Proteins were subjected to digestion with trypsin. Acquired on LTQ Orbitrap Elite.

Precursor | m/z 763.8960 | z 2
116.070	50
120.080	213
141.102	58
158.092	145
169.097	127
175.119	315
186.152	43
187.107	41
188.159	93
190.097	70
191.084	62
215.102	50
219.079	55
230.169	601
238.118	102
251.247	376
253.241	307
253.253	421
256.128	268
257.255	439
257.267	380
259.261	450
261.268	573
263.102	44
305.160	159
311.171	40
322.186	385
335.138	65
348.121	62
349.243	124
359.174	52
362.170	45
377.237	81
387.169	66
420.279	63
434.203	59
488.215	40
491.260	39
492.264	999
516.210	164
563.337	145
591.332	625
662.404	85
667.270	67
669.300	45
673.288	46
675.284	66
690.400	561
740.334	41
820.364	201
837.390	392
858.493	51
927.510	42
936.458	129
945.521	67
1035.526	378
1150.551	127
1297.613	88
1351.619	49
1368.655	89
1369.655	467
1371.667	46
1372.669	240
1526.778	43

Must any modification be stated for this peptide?
Yes. Modification(s): a TMT 6/10/11-plex tag on the N-terminus.

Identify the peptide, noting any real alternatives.
(+229.16)-FDVVPASMEFR (99%)

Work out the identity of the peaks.
  120.08 F immonium
  141.10 PA-CO internal
  158.09 y1-NH3
  169.10 PA internal
  175.12 y1
  187.11 DV-CO internal
  191.08 SM-CO internal
  215.10 DV internal
  219.08 SM internal
  230.17 whole tag
  238.12 PAS-H2O internal
  256.13 PAS internal
  305.16 y2-NH3
  322.19 y2
  348.12 SME internal
  349.24 a1
  377.24 b1
  387.17 PASM internal
  434.20 y3-NH3
  492.26 b2
  516.21 PASME internal
  563.34 a3
  591.33 b3
  662.40 a4
  669.30 y5
  690.40 b4
  740.33 y6
  820.36 y7-NH3
  837.39 y7
  858.49 b6
  927.51 b7-H2O
  936.46 y8
  945.52 b7
  1035.53 y9
  1150.55 y10
  1526.78 prec

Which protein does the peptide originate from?
Uncharacterized protein (MGAL_10B001073, A0A8B6H6F6), residues 368 to 378.

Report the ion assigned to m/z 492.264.
The peak at m/z 492.264 is b2: the first 2 residues (FD), charge 1+.

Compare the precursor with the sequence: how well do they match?
Against the calculated m/z of 763.8974, the error is -1.8 ppm.